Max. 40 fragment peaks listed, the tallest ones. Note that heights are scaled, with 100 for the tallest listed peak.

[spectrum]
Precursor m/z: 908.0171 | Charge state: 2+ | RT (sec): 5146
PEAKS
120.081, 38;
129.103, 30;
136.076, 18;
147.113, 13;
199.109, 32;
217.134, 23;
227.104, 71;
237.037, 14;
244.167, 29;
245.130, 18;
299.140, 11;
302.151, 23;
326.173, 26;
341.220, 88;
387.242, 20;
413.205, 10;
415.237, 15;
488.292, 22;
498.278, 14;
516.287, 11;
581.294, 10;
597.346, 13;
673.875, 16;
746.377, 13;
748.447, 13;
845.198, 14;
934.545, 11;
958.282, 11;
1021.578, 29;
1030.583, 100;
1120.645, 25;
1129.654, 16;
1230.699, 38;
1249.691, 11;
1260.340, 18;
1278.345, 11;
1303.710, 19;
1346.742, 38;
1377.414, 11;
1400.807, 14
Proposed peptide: GLPFGITVPLLTTATGEK
ID confidence: good
Modified residues: none
Chemical formula: C84H139N19O25
Theoretical neutral mass: 1814.0190 Da
Mass error: +0.4 ppm
Intensity explained: 33%
Backbone bonds with an ion: 5 of 17
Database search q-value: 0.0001
Protein match: Tyrosine--tRNA ligase, mitochondrial (MSY1, P48527)
Position in protein: 286-303
Protein's organism: Saccharomyces cerevisiae
Observed mass: 1814.020 Da
Annotation:
m/z 120.081: imm. F
m/z 129.103: y1-H2O
m/z 147.113: y1
m/z 302.151: int. PFG
m/z 387.242: a4
m/z 415.237: b4
m/z 516.287: int. PFGIT
m/z 1030.583: y10
m/z 1129.654: y11
m/z 1230.699: y12
m/z 1400.807: y14

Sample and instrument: The origin of the sample is Saccharomyces cerevisiae. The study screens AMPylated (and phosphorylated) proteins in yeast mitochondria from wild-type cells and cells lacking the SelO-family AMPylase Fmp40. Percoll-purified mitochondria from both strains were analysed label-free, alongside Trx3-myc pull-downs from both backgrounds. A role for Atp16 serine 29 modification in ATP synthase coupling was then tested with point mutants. Sample details: material: mitochondria; method: Orbitrap Exploris 480, DDA positive mode. Cleavage enzyme: trypsin.